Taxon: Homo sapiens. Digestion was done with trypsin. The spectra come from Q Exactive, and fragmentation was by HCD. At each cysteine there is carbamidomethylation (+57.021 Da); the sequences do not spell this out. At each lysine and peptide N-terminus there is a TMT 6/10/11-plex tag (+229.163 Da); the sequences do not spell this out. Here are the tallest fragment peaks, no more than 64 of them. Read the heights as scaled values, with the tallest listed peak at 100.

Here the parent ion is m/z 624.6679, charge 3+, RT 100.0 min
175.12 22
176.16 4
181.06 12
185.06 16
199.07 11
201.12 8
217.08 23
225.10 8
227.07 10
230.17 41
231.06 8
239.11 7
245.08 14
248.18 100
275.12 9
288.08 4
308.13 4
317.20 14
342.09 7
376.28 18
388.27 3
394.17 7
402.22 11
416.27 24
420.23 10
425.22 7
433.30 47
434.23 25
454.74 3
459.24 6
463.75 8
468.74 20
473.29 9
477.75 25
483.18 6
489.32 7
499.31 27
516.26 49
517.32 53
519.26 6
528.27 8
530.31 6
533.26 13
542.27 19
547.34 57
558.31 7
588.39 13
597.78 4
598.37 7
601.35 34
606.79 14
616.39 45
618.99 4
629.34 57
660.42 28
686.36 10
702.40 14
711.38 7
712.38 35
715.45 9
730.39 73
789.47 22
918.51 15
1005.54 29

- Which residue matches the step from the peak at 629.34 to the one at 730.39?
  They sit 101.05 apart, and that matches threonine (T) (residue mass 101.05).

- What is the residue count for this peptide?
  Length: 14 residues.

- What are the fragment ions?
  y_1 +K 376.28, y_2 +G 433.30, y_3 +N 547.34, y_4 +I 660.42, y_5 +E 789.47, y_6 +E 918.51, y_7 +S 1005.54, b_2 +GD 402.22, b_3 +G 459.24, b_4 +G 516.26, b_5 +I 629.34, b_6 +T 730.39, b_7²⁺ +H 434.23, b_8²⁺ +S 477.75, b_9²⁺ +E 542.27, b_10²⁺ +E 606.79, y_2-NH3 416.27, y_3-NH3 530.31, b_6-H2O 712.38, b_7-H2O²⁺ 425.22, b_8-H2O²⁺ 468.74, b_9-H2O²⁺ 533.26, b_10-H2O²⁺ 597.78, a_5 601.35, a_6 702.40, precursor-NH3³⁺ 618.99, internal-SE-H2O 199.07, internal-SE 217.08, internal-HS 225.10, internal-TH 239.11, internal-HSEE 483.18, cleaved tag 230.17

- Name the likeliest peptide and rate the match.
  * GDGGITHSEEINGK | 99%